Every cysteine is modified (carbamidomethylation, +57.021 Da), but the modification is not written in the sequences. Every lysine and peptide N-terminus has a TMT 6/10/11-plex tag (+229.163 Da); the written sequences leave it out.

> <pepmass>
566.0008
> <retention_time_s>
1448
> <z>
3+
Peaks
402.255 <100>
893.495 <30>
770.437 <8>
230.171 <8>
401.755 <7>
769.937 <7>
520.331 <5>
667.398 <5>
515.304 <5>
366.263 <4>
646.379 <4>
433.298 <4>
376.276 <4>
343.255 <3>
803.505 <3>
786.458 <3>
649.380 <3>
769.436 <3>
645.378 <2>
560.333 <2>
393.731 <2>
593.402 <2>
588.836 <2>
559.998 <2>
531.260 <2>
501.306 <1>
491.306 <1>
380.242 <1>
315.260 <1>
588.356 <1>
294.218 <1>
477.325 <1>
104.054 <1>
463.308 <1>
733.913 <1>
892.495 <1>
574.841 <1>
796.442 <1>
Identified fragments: 376.276 (y1); 433.298 (y2); 520.331 (y3); 667.398 (y4); 796.442 (y5); 893.495 (y6); 294.218 (b1^2); 803.505 (b3); 402.255 (b3^2); 515.304 (b5^2); 588.836 (b6^2); 559.998 (precursor-18^3); 230.171 (intact tag); 560.333 (precursor-18^3 13C)
Rank 1: KTDPEFSGK
Probability correct: 0.99
PTMs: only the fixed ones
Chemical formula: C68[13C]12H129N14[15N]3O22
Calculated monoisotopic mass: 1694.9812 Da
Precursor error: -0.4 ppm
Matched intensity: 73%
Backbone bonds with an ion: 7 of 8
Neutral mass: 1694.981 Da
Order not shown by the fragments: T2-D3

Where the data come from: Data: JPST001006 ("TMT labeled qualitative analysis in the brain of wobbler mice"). Sample species: Mus musculus. Brain proteins digested, TMT-labelled, pooled, high-pH reversed-phase fractionated; LC-MS/MS on Q Exactive. Sample details: material: brain; tmt mix: wobbler and wild type; fraction: 12. The protease here was trypsin. Data acquired on Q Exactive.